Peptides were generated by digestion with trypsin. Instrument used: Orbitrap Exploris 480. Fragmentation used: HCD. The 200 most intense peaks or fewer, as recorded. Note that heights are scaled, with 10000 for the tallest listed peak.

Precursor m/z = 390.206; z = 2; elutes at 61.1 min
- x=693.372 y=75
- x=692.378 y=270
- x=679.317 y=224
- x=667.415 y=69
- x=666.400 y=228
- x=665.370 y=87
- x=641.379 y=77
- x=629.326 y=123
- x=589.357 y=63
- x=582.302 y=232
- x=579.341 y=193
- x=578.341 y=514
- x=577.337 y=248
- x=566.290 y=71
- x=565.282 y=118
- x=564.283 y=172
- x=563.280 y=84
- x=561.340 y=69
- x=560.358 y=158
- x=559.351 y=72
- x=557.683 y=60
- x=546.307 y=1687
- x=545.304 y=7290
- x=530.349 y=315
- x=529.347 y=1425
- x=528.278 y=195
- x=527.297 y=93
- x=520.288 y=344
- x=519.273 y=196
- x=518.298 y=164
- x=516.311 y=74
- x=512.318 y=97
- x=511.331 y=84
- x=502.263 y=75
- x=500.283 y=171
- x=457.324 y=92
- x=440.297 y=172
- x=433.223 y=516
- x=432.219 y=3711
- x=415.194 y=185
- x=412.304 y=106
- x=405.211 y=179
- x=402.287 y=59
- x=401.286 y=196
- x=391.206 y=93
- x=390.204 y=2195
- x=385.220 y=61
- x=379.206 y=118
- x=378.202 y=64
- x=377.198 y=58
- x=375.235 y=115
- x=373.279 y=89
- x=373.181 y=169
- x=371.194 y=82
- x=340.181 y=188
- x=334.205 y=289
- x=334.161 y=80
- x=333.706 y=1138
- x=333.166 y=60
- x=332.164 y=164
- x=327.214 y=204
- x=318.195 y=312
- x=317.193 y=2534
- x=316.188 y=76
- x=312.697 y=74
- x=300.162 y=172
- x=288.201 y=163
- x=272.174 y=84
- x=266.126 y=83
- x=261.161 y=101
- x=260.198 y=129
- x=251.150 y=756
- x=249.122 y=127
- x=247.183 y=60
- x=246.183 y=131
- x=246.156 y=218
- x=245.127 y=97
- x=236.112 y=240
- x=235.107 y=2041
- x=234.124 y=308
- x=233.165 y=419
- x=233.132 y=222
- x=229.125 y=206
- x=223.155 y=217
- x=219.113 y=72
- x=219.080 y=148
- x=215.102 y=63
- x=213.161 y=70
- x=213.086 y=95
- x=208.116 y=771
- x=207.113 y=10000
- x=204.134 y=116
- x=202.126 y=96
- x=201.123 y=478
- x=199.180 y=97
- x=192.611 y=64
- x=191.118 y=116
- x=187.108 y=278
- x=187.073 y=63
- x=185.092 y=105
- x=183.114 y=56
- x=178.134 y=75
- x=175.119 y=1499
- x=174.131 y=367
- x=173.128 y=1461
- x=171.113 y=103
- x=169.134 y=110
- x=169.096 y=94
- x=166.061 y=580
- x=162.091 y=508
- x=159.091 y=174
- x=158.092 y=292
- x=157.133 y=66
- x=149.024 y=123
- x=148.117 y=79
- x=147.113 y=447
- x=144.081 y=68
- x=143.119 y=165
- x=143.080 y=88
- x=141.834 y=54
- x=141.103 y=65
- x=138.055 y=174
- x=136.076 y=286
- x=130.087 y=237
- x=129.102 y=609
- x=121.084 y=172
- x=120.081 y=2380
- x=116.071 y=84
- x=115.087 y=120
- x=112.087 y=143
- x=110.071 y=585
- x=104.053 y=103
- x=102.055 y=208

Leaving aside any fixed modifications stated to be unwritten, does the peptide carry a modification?
None.

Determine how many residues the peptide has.
7 residues.

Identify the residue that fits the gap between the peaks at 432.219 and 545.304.
A residue mass of 113.084, that of leucine or isoleucine (L/I), matches the observed gap of 113.085.

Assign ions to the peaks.
112.087 imm. R-17
115.087 internal-AA-28
120.081 imm. F
121.084 imm. F+i
143.080 internal-AA
158.092 y1-17
175.119 y1
187.073 internal-DA
207.113 a2
208.116 a2+i
233.165 internal-FL-28
235.107 b2
236.112 b2+i
246.156 y2
261.161 internal-FL
317.193 y3
318.195 y3+i
371.194 internal-LDAA
390.204 precursor^2
415.194 y4-17
432.219 y4
433.223 y4+i
527.297 y5-18
528.278 y5-17
545.304 y5
546.307 y5+i
692.378 y6

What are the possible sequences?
{"SFLDAAR": "99%"}

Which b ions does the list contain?
b2.

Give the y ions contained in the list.
y1, y2, y3, y4, y5 and y6.